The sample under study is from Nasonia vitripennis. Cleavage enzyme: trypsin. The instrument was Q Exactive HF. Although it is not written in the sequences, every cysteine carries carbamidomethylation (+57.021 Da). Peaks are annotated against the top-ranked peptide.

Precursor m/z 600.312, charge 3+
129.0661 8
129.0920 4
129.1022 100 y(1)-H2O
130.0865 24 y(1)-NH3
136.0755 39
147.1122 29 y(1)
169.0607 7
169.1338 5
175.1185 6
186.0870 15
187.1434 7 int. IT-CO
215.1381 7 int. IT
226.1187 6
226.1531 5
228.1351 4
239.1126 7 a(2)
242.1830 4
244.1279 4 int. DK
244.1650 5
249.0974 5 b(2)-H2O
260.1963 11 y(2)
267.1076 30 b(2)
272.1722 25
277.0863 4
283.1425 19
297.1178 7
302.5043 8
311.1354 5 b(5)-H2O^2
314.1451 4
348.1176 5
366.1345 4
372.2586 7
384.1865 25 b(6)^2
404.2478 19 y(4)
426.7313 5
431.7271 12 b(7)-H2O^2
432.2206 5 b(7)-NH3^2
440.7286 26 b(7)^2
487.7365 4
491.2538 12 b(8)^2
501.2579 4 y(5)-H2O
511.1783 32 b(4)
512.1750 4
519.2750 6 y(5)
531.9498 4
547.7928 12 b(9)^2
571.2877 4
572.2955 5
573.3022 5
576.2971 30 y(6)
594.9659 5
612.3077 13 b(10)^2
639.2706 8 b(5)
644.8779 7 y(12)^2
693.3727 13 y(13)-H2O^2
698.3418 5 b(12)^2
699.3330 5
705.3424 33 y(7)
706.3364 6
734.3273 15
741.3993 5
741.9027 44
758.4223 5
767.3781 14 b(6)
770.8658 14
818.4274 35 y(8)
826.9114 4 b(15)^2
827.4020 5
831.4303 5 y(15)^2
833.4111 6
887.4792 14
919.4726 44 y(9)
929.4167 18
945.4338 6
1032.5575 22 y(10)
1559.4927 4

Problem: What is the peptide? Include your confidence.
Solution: HEEDKKITLEGN(deam)GSLK
P(correct): 99%

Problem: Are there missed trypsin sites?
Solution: Yes, 2: after K5 and K6.